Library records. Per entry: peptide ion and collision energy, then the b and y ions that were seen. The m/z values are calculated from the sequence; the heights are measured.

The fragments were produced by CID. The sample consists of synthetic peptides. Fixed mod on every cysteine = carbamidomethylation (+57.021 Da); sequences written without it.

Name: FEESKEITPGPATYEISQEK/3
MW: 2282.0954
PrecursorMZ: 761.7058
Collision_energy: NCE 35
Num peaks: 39
277.118 20 b2
404.214 30 y3
406.161 20 b3
448.722 10 y7^2
482.735 20 b8^2
491.246 80 y4
493.193 20 b4
531.261 20 b9^2
559.772 30 b10^2
583.290 110 y10^2
604.330 60 y5
608.298 20 b11^2
611.801 30 y11^2
621.288 20 b5
643.817 80 b12^2
660.328 999 y12^2
694.341 80 b13^2
710.851 360 y13^2
733.373 150 y6
750.330 260 b6
767.393 10 y14^2
775.872 40 b14^2
831.915 30 y15^2
840.394 70 b15^2
863.415 160 b7
895.962 20 y16^2
896.436 130 y7
939.478 50 y17^2
940.452 90 b17^2
964.462 440 b8
997.484 70 y8
1004.000 60 y18^2
1004.481 140 b18^2
1061.515 20 b9
1068.521 50 y9
1118.536 40 b10
1165.573 30 y10
1222.595 20 y11
1319.648 30 y12

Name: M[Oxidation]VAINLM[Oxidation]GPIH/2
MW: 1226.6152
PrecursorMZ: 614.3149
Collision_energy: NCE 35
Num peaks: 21
247.111 240 b2
318.148 509 b3
342.181 10 y6^2
366.214 60 y3
399.202 20 y7^2
423.235 350 y4
431.232 230 b4
455.744 10 y8^2
491.263 70 y9^2
540.797 140 y10^2
545.275 160 b5
570.270 420 y5
658.359 150 b6
683.354 250 y6
797.397 999 y7
805.395 180 b7
862.416 40 b8
910.482 699 y8
981.519 819 y9
1072.553 70 b10
1080.587 50 y10

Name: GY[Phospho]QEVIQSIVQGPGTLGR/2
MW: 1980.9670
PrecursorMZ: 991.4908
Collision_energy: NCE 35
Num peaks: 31
301.058 20 b2
345.224 40 y3
429.117 70 b3
442.751 20 y9^2
446.272 30 y4
503.294 20 y5
542.809 20 y11^2
558.160 90 b4
600.346 240 y6
657.368 999 y7
712.915 20 y14^2
770.312 230 b6
777.436 10 y15^2
785.426 480 y8
841.465 40 y16^2
884.495 579 y9
898.371 170 b7
962.980 30 y17^2
997.579 60 y10
1084.611 310 y11
1098.487 180 b9
1197.555 230 b10
1212.670 420 y12
1325.754 739 y13
1382.635 120 b12
1424.822 50 y14
1536.709 20 b14
1553.865 30 y15
1637.757 20 b15
1750.841 30 b16
1807.863 30 b17

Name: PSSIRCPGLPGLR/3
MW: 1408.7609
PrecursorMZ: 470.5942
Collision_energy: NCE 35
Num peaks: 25
175.119 10 y1
185.092 50 b2
221.642 140 y4^2
272.124 10 b3
345.224 50 y3
351.174 30 b6^2
355.221 20 y7^2
385.208 20 b4
428.211 110 b8^2
435.237 10 y8^2
442.277 529 y4
484.753 90 b9^2
513.287 80 y9^2
541.309 10 b5
555.361 20 y5
561.790 10 b11^2
569.829 80 y10^2
612.383 20 y6
613.345 529 y11^2
618.332 30 b12^2
656.861 999 y12^2
701.340 20 b6
709.436 30 y7
855.414 40 b8
968.498 50 b9

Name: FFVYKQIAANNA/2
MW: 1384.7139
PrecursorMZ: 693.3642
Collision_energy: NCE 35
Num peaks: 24
204.098 38 y2
295.144 211 b2
318.141 135 y3
389.178 230 y4
394.213 154 b3
460.215 384 y5
499.279 38 b8^2
534.797 58 b9^2
546.296 192 y10^2
557.276 173 b4
573.299 115 y6
591.819 115 b10^2
619.830 115 y11^2
648.840 999 b11^2
685.371 135 b5
701.358 58 y7
813.429 211 b6
829.453 173 y8
926.513 999 b7
992.516 327 y9
997.551 807 b8
1068.588 557 b9
1091.584 307 y10
1182.631 211 b10

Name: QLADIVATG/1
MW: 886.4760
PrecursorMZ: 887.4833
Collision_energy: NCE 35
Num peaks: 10
313.187 20 b3
428.214 70 b4
460.277 10 y5
541.298 250 b5
575.304 10 y6
640.366 539 b6
646.341 40 y7
711.404 609 b7
759.425 30 y8
812.451 999 b8

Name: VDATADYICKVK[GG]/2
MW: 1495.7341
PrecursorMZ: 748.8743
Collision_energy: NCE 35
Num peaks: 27
215.103 10 b2
261.156 500 y1
286.140 50 b3
360.224 270 y2
387.187 50 b4
458.225 90 b5
462.752 20 y6^2
488.319 400 y3
520.266 40 y7^2
569.266 80 b10^2
573.251 140 b6
606.308 110 y9^2
618.800 30 b11^2
641.827 539 y10^2
648.350 849 y4
699.340 70 y11^2
736.315 130 b7
761.434 460 y5
849.399 250 b8
924.497 420 y6
1009.430 90 b9
1039.524 480 y7
1110.561 300 y8
1137.525 190 b10
1211.609 90 y9
1236.593 999 b11
1282.646 30 y10

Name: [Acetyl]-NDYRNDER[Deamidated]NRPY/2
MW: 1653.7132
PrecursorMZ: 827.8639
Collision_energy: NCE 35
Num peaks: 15
279.134 20 y2
418.206 80 y6^2
435.235 40 y3
532.741 110 y8^2
549.278 40 y4
688.801 70 b10^2
692.324 280 y10^2
705.295 40 b5
706.363 20 y5
749.837 20 y11^2
820.322 999 b6
835.406 30 y6
949.365 40 b7
950.433 20 y7
1064.476 10 y8

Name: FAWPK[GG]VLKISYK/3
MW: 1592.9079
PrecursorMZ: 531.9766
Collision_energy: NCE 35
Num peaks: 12
219.113 110 b2
397.208 20 y3
405.192 60 b3
425.773 20 y7^2
502.245 30 b4
510.292 30 y4
546.842 30 y8^2
595.369 659 y9^2
638.387 10 y5
688.408 999 y10^2
723.927 170 y11^2
724.408 150 b11^2

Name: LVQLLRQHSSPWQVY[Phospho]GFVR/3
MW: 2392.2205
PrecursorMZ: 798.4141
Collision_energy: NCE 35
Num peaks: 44
274.187 30 y2
341.218 160 b3
361.157 20 y5^2
421.256 40 y3
426.277 50 b7^2
454.302 120 b4
474.721 40 y7^2
478.277 180 y4
494.806 240 b8^2
538.322 480 b9^2
567.386 130 b5
567.760 180 y8^2
581.838 500 b10^2
616.287 999 y9^2
630.365 110 b11^2
659.803 260 y10^2
703.319 140 y11^2
721.307 809 y5
723.488 869 b6
771.848 789 y12^2
787.434 899 b13^2
820.375 639 y6
835.877 50 y13^2
836.968 430 b14^2
851.546 370 b7
913.928 280 y14^2
948.434 110 y7
958.483 240 b15^2
970.470 370 y15^2
986.993 40 b16^2
988.605 470 b8
1027.012 609 y16^2
1060.527 210 b17^2
1075.637 280 b9
1091.041 210 y17^2
1110.062 250 b18^2
1134.513 350 y8
1140.576 80 y18^2
1162.669 500 b10
1231.566 899 y9
1259.722 20 b11
1318.598 220 y10
1405.630 150 y11
1445.801 30 b12

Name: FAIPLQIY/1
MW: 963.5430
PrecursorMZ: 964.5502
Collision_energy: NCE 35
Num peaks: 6
423.224 20 y3
542.334 20 b5
633.361 999 y5
670.392 360 b6
746.445 100 y6
783.476 559 b7

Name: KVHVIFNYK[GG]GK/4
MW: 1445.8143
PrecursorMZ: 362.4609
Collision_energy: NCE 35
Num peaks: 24
147.113 20 y1
204.134 639 y2
223.640 30 y3^2
228.171 10 b2
232.653 30 b4^2
280.169 40 b7^3
289.195 90 b5^2
305.171 60 y4^2
328.515 30 y7^3
334.524 90 b8^3
407.224 10 y9^3
415.236 999 b9^3
419.750 260 b7^2
434.244 70 b10^3
435.727 120 y6^2
446.272 370 y3
464.298 480 b4
492.269 110 y7^2
501.282 180 b8^2
541.803 10 y8^2
577.382 30 b5
609.336 30 y4
610.333 10 y9^2
724.450 20 b6